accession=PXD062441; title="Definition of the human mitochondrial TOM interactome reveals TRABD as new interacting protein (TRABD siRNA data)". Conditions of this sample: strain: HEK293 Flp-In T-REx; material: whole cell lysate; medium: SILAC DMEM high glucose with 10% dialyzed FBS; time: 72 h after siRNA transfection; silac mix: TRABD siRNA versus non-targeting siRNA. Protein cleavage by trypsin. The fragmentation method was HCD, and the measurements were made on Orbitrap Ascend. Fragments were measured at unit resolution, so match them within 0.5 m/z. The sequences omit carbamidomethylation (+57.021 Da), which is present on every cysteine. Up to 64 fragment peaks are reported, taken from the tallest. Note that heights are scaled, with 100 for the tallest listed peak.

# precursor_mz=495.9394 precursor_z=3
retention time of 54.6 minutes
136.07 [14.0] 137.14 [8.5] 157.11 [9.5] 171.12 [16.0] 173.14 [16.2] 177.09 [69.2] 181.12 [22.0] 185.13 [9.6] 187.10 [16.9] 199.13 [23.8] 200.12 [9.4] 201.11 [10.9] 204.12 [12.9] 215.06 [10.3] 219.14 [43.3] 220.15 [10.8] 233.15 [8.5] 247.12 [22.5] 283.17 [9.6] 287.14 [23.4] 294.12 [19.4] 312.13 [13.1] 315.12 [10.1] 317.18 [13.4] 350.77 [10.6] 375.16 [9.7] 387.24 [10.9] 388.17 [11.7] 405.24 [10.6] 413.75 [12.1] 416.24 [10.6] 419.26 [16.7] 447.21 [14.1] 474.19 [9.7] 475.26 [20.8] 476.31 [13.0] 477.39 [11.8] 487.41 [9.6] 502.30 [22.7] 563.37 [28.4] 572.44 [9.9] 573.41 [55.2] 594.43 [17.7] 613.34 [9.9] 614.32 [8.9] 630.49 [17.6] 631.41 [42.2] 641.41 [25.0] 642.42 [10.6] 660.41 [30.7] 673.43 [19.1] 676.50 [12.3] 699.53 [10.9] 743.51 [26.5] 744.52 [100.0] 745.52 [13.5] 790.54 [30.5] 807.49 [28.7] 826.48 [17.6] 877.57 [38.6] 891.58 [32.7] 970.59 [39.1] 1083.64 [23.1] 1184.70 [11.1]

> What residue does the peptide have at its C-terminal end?
Lysine, written K.

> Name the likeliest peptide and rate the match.
GFPTIYFSPANK[+8.0142]K[+8.0142]
Confidence: near certain

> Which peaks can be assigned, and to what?
405.24: y_3 +NK[+8.0142]K[+8.0142], 476.31: y_4 +A, 573.41: y_5 +P, 660.41: y_6 +S, 807.49: y_7 +F, 970.59: y_8 +Y, 1083.64: y_9 +I, 1184.70: y_10 +T, 641.41: y_11++ +P, 826.48: b_7, 413.75: b_7++, 387.24: y_3-H2O, 187.10: b_2-H2O, 177.09: a_2, 136.07: Y immonium

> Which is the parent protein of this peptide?
Protein disulfide-isomerase A3 (PDIA3, P30101), residues 449 to 461.

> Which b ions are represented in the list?
b7.